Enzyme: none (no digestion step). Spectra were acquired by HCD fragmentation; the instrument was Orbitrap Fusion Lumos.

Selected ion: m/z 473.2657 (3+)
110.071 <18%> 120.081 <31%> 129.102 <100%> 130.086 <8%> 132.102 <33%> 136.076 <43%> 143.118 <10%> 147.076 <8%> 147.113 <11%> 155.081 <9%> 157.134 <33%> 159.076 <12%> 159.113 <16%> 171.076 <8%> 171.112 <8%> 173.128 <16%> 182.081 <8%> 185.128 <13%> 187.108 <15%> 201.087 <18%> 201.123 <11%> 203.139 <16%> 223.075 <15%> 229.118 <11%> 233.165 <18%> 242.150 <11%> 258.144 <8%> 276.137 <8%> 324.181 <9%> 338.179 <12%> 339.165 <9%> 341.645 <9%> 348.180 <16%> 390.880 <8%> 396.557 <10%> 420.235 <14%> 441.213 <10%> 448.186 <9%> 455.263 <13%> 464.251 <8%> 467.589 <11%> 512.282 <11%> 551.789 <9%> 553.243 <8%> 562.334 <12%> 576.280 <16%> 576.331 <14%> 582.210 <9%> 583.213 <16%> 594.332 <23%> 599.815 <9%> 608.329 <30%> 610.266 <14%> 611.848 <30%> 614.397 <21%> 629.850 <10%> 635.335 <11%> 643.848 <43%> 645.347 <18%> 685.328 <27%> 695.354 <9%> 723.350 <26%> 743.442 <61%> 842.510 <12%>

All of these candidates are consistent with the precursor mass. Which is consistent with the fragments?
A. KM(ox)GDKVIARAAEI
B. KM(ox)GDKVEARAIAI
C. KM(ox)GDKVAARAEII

Choice B, KM(ox)GDKVEARAIAI. Totals of matched b and y ions: 9 for A, 13 for B and 9 for C.

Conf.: 0.99
Ions assigned: 743.442 (y7+), 643.848 (b12++), 132.102 (y1+), 608.329 (b11++), 614.397 (y6+), 645.347 (y12++), 576.280 (b5+), 203.139 (y2+), 185.128 (y2-H2O+), 842.510 (y8+), 338.179 (b6++), 467.589 (parent-NH3+++), 512.282 (b5-CH4SO+), 635.335 (b12-NH3++), 599.815 (b11-NH3++), 448.186 (b4+), 551.789 (b10++), 276.137 (b2+)